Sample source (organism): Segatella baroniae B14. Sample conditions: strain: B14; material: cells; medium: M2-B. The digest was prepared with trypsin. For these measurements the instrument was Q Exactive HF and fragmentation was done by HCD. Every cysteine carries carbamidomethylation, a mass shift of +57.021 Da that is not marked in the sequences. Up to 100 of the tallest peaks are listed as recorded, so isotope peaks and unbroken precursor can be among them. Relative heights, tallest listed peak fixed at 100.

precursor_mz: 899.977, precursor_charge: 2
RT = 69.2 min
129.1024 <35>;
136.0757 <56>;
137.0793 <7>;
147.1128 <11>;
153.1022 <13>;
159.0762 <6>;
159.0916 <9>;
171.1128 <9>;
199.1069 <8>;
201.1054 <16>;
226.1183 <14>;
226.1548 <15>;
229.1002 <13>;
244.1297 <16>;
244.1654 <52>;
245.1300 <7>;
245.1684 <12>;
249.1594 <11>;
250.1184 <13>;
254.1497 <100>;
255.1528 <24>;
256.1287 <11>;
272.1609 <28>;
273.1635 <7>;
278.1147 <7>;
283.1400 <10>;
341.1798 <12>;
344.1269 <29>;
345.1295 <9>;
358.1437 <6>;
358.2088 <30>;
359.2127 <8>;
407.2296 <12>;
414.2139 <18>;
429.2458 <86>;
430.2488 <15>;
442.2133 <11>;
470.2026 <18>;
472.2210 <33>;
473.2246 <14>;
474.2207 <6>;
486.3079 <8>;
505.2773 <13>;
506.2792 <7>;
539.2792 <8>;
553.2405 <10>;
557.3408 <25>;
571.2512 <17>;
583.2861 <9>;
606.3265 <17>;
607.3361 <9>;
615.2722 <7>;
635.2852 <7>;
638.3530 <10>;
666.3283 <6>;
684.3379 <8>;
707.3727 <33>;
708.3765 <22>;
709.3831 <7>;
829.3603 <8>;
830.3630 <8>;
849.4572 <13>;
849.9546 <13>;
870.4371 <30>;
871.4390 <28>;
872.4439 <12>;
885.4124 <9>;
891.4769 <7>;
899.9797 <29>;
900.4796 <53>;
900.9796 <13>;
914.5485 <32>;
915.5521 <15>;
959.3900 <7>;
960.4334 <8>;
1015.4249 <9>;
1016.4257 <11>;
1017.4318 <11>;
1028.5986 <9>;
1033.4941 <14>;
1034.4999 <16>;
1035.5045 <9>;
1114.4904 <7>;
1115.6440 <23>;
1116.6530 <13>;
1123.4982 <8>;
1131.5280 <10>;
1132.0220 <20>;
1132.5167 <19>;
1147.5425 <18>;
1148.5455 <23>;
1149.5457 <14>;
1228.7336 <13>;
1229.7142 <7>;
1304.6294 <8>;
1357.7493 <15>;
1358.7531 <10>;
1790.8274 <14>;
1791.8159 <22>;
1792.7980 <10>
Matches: {"TPGWEISNPFLKPGQK": 0.99}
Modifications: none
Molecular formula: C84H127N21O23
Monoisotopic mass: 1797.9414 Da
Bond coverage: 11 of 15
Protein: Aldose 1-epimerase (PBR_2553, D8DYQ8)
Protein's organism: Segatella baroniae
Precursor neutral mass: 1797.939 Da
Residues the ladder does not order: P9-L11, P13-Q15
Assigned peaks:
m/z 147.1128: y1
m/z 429.2458: y4
m/z 557.3408: y5
m/z 914.5485: y8
m/z 1028.5986: y9
m/z 1357.7493: y12
m/z 849.4572: y15^2
m/z 199.1069: b2
m/z 256.1287: b3
m/z 442.2133: b4
m/z 571.2512: b5
m/z 684.3379: b6
m/z 885.4124: b8
m/z 129.1024: y1-H2O
m/z 553.2405: b5-H2O
m/z 666.3283: b6-H2O
m/z 171.1128: a2
m/z 414.2139: a4
m/z 891.4769: prec-NH3^2
m/z 899.9797: prec^2
m/z 283.1400: int. PGQ
m/z 470.2026: int. PGWE
m/z 486.3079: int. PFLK
m/z 583.2861: int. PGWEI
m/z 159.0916: imm W
m/z 430.2488: y4 M+1
m/z 849.9546: y15^2 M+1
m/z 900.4796: prec^2 M+1
m/z 900.9796: prec^2 M+2
m/z 915.5521: y8 M+1
m/z 1358.7531: y12 M+1
Likely also present: ASIYPMDKPMEEGVNYYTTFNPK/3 at m/z 899.08, with b2 159.0762, y2 244.1654, b3 272.1609, y3 358.2088, y4 505.2773, y5 606.3265, y6 707.3727, y7 870.4371, y9 1147.5425